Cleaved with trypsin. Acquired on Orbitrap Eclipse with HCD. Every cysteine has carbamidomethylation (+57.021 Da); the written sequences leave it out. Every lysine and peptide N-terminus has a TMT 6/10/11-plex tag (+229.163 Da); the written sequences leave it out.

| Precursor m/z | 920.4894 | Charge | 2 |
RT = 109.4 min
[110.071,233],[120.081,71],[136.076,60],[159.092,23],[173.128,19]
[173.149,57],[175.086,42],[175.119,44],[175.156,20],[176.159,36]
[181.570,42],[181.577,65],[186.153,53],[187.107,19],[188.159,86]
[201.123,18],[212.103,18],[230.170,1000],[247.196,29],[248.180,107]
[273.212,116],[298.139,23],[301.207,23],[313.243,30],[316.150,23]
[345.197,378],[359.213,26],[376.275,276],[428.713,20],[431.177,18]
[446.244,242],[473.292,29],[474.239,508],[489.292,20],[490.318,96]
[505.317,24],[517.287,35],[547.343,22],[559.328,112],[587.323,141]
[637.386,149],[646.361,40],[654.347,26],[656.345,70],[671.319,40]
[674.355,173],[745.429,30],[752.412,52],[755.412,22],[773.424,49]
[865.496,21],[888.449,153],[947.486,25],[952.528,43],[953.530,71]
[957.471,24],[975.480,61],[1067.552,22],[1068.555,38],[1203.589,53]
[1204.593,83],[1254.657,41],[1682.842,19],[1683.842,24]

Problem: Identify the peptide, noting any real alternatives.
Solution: DEISVDSLDFNK (confidence 99%)

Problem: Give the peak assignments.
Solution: {"immonium F": 120.081, "internal IS-28": 173.128, "internal SV": 187.107, "internal IS": 201.123, "tag ion": 230.170, "internal DSL-18": 298.139, "internal DSL": 316.150, "b1": 345.197, "y1": 376.275, "internal DSLD": 431.177, "a2": 446.244, "y2-17": 473.292, "b2": 474.239, "y2": 490.318, "a3": 559.328, "b3": 587.323, "y3": 637.386, "a4": 646.361, "b4-18": 656.345, "b4": 674.355, "a5": 745.429, "y4": 752.412, "b5-18": 755.412, "b5": 773.424, "y5": 865.496, "b6": 888.449, "a7": 947.486, "y6": 952.528, "b7-18": 957.471, "b7": 975.480, "y7": 1067.552, "b9": 1203.589}